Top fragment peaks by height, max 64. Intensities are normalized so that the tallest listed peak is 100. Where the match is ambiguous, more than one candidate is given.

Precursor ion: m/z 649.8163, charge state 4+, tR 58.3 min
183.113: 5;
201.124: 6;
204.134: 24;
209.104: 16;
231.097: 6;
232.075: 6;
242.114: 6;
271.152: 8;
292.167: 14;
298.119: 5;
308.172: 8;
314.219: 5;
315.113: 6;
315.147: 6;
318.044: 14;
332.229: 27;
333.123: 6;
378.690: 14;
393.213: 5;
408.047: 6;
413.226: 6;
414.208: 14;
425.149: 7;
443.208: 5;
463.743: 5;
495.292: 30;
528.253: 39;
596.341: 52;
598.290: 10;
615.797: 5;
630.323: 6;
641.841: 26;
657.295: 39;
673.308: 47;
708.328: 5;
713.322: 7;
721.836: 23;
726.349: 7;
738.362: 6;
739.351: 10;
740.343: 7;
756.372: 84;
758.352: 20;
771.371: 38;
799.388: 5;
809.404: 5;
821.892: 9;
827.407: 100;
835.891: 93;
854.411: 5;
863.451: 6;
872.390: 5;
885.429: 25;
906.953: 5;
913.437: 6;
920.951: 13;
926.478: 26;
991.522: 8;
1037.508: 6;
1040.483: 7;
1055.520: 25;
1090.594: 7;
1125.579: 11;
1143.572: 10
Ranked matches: {"YIHDAGVLGEMQASDRYVRMER": "low, 60%"}
Measured neutral mass: 2595.236 Da
Ions assigned: 835.891 is y13 2+, 756.372 is b7, 528.253 is b10 2+, 657.295 is b6, 771.371 is y12 2+, 926.478 is b9, 1055.520 is b10, 378.690 is b7 2+, 414.208 is b3, 920.951 is y15 2+, 991.522 is y7-H2O, 738.362 is b7-H2O, 1037.508 is b10-H2O, 463.743 is b9 2+

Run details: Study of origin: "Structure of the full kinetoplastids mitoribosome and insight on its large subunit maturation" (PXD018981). The study covers Leishmania tarentolae and Trypanosoma cruzi cruzi. Digestion enzyme: trypsin. Measured on Q Exactive (HCD).